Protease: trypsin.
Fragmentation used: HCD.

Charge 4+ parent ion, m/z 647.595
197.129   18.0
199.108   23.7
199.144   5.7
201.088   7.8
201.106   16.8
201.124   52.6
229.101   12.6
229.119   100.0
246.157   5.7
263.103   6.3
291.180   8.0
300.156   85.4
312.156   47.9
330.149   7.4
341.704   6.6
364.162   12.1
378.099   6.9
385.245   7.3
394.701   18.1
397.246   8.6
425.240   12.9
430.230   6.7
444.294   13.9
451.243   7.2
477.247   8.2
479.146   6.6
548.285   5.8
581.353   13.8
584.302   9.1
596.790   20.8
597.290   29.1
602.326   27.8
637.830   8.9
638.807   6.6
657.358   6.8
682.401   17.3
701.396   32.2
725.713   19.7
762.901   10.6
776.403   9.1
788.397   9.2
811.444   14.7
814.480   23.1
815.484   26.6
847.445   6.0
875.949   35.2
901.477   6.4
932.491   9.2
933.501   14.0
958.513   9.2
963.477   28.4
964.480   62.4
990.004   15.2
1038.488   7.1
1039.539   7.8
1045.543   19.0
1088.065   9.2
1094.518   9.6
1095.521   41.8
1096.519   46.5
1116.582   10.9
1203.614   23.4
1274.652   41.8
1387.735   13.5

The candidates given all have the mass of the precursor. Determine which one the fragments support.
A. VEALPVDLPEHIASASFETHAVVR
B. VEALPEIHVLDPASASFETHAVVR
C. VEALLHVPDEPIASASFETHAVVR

Option A, VEALPVDLPEHIASASFETHAVVR.

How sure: confident, 99%
Annotated peaks:
197.129 → int PV
199.144 → int VV
201.088 → int EA
201.124 → a2
229.119 → b2
291.180 → y5++
300.156 → b3
312.156 → int PVD
341.704 → y6++
364.162 → int PEH
425.240 → int LPVD
444.294 → y4
477.247 → int LPEH
548.285 → int PEHIA
581.353 → y5
584.302 → y16+++
637.830 → y12++
657.358 → b12++
682.401 → y6
725.713 → y20+++
762.901 → y14++
811.444 → y7
875.949 → y16++
932.491 → y17++
958.513 → y8
990.004 → y18++
1039.539 → y19++
1045.543 → y9
1088.065 → y20++
1116.582 → y10
1203.614 → y11
1274.652 → y12
1387.735 → y13